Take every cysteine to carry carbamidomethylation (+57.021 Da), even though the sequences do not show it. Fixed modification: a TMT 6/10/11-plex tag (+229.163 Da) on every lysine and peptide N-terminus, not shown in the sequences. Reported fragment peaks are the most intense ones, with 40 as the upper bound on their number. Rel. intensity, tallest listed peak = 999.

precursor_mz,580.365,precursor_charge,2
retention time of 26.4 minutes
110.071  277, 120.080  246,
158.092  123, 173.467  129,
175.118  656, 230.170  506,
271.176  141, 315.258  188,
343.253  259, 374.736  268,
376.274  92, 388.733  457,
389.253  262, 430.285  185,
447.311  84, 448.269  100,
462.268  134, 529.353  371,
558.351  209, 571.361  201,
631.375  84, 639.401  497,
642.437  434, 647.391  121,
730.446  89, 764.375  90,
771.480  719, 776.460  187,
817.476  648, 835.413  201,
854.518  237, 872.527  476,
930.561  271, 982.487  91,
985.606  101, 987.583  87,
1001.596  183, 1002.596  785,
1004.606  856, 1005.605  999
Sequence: LSVIETLR
Confidence: 0.99
Mods: only the fixed ones
Calculated mass: 1158.7175 Da
Intensity explained: 47%
From protein: 26S proteasome regulatory subunit rpn5-like protein (CTHT_0014020, G0S1L4)
Location: 113-120
Measured neutral mass: 1158.715 Da
Peaks accounted for:
110.071  277 n/a, 120.080  246 n/a,
158.092  123 y1-17, 173.467  129 n/a,
175.118  656 y1, 230.170  506 tag ion,
271.176  141 y2-17, 315.258  188 a1,
343.253  259 b1, 374.736  268 n/a,
376.274  92 n/a, 388.733  457 n/a,
389.253  262 y3, 430.285  185 b2,
447.311  84 n/a, 448.269  100 n/a,
462.268  134 n/a, 529.353  371 b3,
558.351  209 n/a, 571.361  201 precursor-18^2+,
631.375  84 y5, 639.401  497 n/a,
642.437  434 b4, 647.391  121 n/a,
730.446  89 y6, 764.375  90 n/a,
771.480  719 b5, 776.460  187 n/a,
817.476  648 y7, 835.413  201 n/a,
854.518  237 b6-18, 872.527  476 b6,
930.561  271 n/a, 982.487  91 n/a,
985.606  101 b7, 987.583  87 n/a,
1001.596  183 n/a, 1002.596  785 n/a,
1004.606  856 n/a, 1005.605  999 n/a
Apparently also in the isolation window: ENYQAFIEAAK (3+), giving 376.274 is y1; 447.311 is y2; 647.391 is y4; 764.375 is b4; 835.413 is b5; 982.487 is b6

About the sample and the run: Taxonomy: Thermochaetoides thermophila. Conditions of this sample: strain: CGMCC 3.17990; material: mycelium; medium: CCM medium; time: 3 days growth; temperature: 30, 50 and 55 °C mixed in one TMT set; fraction: 18. Digestion protease: trypsin. For these measurements the instrument was Q Exactive Plus and fragmentation was done by HCD.